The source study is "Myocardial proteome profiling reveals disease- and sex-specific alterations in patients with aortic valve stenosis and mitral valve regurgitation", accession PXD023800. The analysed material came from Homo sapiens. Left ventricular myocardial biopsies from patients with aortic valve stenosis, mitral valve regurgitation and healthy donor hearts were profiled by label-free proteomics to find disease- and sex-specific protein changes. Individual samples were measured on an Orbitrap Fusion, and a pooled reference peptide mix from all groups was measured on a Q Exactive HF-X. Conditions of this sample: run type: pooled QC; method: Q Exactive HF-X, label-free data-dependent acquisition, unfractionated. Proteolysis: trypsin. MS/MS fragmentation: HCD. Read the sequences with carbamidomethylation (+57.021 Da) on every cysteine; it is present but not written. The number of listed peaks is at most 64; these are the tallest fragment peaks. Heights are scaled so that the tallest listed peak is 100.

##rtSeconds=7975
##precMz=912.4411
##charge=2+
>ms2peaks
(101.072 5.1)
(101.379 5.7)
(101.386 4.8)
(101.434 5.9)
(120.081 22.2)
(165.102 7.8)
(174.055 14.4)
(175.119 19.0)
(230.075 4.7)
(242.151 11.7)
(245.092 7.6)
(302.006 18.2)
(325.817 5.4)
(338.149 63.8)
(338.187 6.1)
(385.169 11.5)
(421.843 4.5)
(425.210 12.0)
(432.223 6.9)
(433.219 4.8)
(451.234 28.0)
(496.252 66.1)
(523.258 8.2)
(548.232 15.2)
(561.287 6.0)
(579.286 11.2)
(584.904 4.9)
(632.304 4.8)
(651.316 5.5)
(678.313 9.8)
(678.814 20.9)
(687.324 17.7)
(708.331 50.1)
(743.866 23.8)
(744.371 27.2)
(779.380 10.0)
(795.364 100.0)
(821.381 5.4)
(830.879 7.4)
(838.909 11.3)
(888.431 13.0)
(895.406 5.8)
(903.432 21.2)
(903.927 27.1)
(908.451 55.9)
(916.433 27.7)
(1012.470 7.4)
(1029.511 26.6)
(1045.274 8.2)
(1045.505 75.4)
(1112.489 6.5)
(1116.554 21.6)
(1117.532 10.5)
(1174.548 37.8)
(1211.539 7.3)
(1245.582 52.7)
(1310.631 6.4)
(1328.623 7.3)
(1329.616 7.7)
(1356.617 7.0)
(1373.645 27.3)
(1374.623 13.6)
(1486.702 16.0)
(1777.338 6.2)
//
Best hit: FW(kyn)LQAEHLSPDASYR (prob. 0.90)
Modified residues: oxidation to kynurenine on W2
Precursor mass error: +2.1 ppm
Explained intensity: 79%
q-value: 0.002
Protein: Myomesin-2 (MYOM2, P54296)
Location: 1034-1048
Organism: Homo sapiens
Neutral mass: 1822.868 Da
Residues the ladder does not order: P10-D11
Peaks accounted for: 101.072 Imm-Q, 120.081 Imm-F, 175.119 y1, 242.151 int(LQ), 338.149 b2, 338.187 y2, 425.210 y3, 432.223 int(W(kyn)LQ), 433.219 b3-H2O, 451.234 b3, 496.252 y4, 523.258 y9 2+, 561.287 b4-H2O, 579.286 b4, 678.313 y12-H2O 2+, 678.814 y12-NH3 2+, 687.324 y12 2+, 708.331 y6, 779.380 b6, 795.364 y7, 838.909 y14 2+, 888.431 a7, 903.432 parent-H2O 2+, 903.927 parent-NH3 2+, 908.451 y8, 916.433 b7, 1012.470 b8-NH3, 1029.511 b8, 1045.505 y9, 1116.554 b9, 1174.548 y10, 1245.582 y11, 1310.631 b11-H2O, 1328.623 b11, 1329.616 b11 13C, 1356.617 y12-NH3, 1373.645 y12, 1486.702 b13